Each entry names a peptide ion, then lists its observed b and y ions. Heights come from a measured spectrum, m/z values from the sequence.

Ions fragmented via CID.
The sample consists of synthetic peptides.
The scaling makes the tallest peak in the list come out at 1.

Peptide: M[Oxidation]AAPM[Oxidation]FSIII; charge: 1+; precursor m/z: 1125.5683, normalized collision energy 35
	534.205,0.030 (b5)
	592.370,0.060 (y5)
	681.273,0.090 (b6)
	739.406,0.020 (y6)
	768.305,0.080 (b7)
	836.459,0.590 (y7)
	881.390,0.630 (b8)
	907.496,0.120 (y8)
	994.474,1.000 (b9)

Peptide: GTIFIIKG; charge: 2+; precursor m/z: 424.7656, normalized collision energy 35
	159.076,0.050 (b2)
	204.134,0.120 (y2)
	272.160,0.050 (b3)
	317.218,0.100 (y3)
	345.731,0.160 (y6++)
	387.250,1.000 (b7++)
	396.255,0.020 (y7++)
	419.229,0.010 (b4)
	430.302,0.060 (y4)
	532.313,0.130 (b5)
	577.371,0.320 (y5)
	645.397,0.290 (b6)
	690.455,0.130 (y6)
	773.492,0.020 (b7)

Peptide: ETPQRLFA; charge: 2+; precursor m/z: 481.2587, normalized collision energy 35
	231.098,0.060 (b2)
	237.123,0.140 (y2)
	350.207,0.070 (y3)
	366.214,1.000 (y6++)
	416.737,0.030 (y7++)
	436.735,0.320 (b7++)
	506.309,0.090 (y4)
	612.310,0.010 (b5)
	634.367,0.010 (y5)
	725.394,0.060 (b6)
	731.420,0.220 (y6)

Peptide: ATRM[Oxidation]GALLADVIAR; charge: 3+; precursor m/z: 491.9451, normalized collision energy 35
	175.119,0.030 (y1)
	229.658,0.010 (y4++)
	246.156,0.140 (y2)
	267.129,0.020 (b5++)
	287.171,0.010 (y5++)
	302.647,0.040 (b6++)
	322.690,0.100 (y6++)
	329.193,0.020 (b3)
	359.240,0.680 (y3)
	379.232,0.260 (y7++)
	415.731,1.000 (b8++)
	435.774,0.210 (y8++)
	451.250,0.860 (b9++)
	458.309,0.280 (y4)
	471.293,0.490 (y9++)
	476.229,0.060 (b4)
	499.803,0.040 (y10++)
	508.763,0.420 (b10++)
	533.250,0.030 (b5)
	558.298,0.550 (b11++)
	573.336,0.880 (y5)
	604.287,0.110 (b6)
	614.840,0.240 (b12++)
	644.373,0.890 (y6)
	650.358,0.100 (b13++)
	651.372,0.020 (y12++)
	717.371,0.270 (b7)
	757.457,0.160 (y7)
	830.455,0.090 (b8)
	870.541,0.150 (y8)

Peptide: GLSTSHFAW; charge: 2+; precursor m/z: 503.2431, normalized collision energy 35
	171.113,0.090 (b2)
	205.097,0.430 (y1)
	258.145,0.050 (b3)
	276.134,0.050 (y2)
	292.145,0.040 (b6++)
	401.198,0.050 (b8++)
	418.190,0.160 (y7++)
	423.203,0.040 (y3)
	446.225,0.070 (b5)
	474.732,0.030 (y8++)
	560.262,0.020 (y4)
	583.283,0.050 (b6)
	647.294,0.070 (y5)
	730.352,0.070 (b7)
	748.341,0.080 (y6)
	801.389,1.000 (b8)
	835.373,0.330 (y7)

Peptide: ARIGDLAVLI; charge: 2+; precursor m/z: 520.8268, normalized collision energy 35
	245.186,0.260 (y2)
	344.254,0.020 (y3)
	398.737,0.170 (b8++)
	455.279,1.000 (b9++)
	626.362,0.020 (b6)
	697.399,0.060 (b7)
	796.468,0.600 (b8)
	909.552,0.140 (b9)

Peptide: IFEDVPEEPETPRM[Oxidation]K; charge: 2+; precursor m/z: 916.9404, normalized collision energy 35
	390.202,0.020 (b3)
	505.229,0.090 (b4)
	547.302,0.100 (y4)
	604.298,0.130 (b5)
	615.295,0.120 (y10++)
	648.350,0.080 (y5)
	664.829,0.300 (y11++)
	722.343,0.060 (y12++)
	777.392,0.010 (y6)
	786.864,0.040 (y13++)
	830.393,0.030 (b7)
	843.888,0.020 (b14++)
	860.398,0.050 (y14++)
	874.445,0.410 (y7)
	959.436,0.100 (b8)
	1003.488,0.080 (y8)
	1132.530,0.020 (y9)
	1185.531,0.040 (b10)
	1229.583,1.000 (y10)
	1286.579,0.040 (b11)
	1328.651,0.040 (y11)
	1443.678,0.010 (y12)

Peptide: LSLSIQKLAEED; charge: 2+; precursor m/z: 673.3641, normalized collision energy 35
	201.123,0.040 (b2)
	263.087,0.160 (y2)
	314.207,0.040 (b3)
	392.130,0.180 (y3)
	401.239,0.080 (b4)
	442.284,0.070 (b8++)
	463.167,0.140 (y4)
	473.248,0.020 (y8++)
	477.803,0.170 (b9++)
	514.324,0.130 (b5)
	516.764,0.020 (y9++)
	542.324,0.140 (b10++)
	573.306,0.280 (y10++)
	576.251,0.150 (y5)
	606.845,0.680 (b11++)
	616.822,0.030 (y11++)
	642.382,0.270 (b6)
	704.346,0.390 (y6)
	770.477,0.180 (b7)
	832.405,0.500 (y7)
	883.561,0.540 (b8)
	945.489,0.250 (y8)
	954.598,1.000 (b9)
	1032.521,0.340 (y9)
	1083.641,0.810 (b10)
	1145.605,0.090 (y10)
	1212.683,0.010 (b11)
	1232.637,0.020 (y11)

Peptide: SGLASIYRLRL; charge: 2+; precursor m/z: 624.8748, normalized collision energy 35
	258.145,0.280 (b3)
	288.203,0.130 (y2)
	329.182,0.120 (b4)
	360.729,0.030 (y5++)
	401.287,0.180 (y3)
	416.214,0.080 (b5)
	417.271,0.060 (y6++)
	424.735,0.050 (b8++)
	460.787,0.070 (y7++)
	481.277,0.030 (b9++)
	496.306,0.220 (y8++)
	529.298,0.140 (b6)
	552.848,0.160 (y9++)
	557.388,0.080 (y4)
	559.327,1.000 (b10++)
	581.359,0.100 (y10++)
	692.361,0.020 (b7)
	720.452,0.100 (y5)
	833.536,0.050 (y6)
	848.462,0.260 (b8)
	920.568,0.070 (y7)
	961.547,0.230 (b9)
	991.605,0.040 (y8)